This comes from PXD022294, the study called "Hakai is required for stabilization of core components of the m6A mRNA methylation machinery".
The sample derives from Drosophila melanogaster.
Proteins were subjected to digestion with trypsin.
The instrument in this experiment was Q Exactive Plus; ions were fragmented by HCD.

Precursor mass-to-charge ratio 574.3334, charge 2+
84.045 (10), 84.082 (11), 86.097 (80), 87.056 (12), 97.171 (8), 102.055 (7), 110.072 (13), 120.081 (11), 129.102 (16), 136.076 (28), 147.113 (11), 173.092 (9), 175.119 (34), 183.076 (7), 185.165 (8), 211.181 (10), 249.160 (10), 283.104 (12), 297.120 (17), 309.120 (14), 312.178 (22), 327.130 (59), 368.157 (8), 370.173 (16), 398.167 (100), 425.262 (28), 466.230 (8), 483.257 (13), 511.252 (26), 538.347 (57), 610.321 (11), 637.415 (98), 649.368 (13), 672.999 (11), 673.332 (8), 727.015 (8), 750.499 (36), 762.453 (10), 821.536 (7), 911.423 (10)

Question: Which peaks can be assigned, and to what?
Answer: y1 +R (175.119); y2 +H (312.178); y3 +L (425.262); y4 +L (538.347); y5 +V (637.415); y6 +I (750.499); y7 +A (821.536); b3 +(-17.03)-QTN (327.130); b4 +A (398.167); b5 +I (511.252); b6 +V (610.321); b3-H2O (309.120); a1 (84.045); a4 (370.173); a5 (483.257); L/I immonium (86.097); N immonium (87.056); H immonium (110.072)

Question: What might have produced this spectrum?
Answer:
1) (-17.03)-QTNAIVLLHR: 99%

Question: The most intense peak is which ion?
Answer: Peak m/z 398.167 -> b4: the first 4 residues (QTNA), charge 1+.

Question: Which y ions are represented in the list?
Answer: y1, y2, y3, y4, y5, y6 and y7.

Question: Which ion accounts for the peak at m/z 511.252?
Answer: What appears at m/z 511.252 is b5, namely the first 5 residues (QTNAI), charge 1+.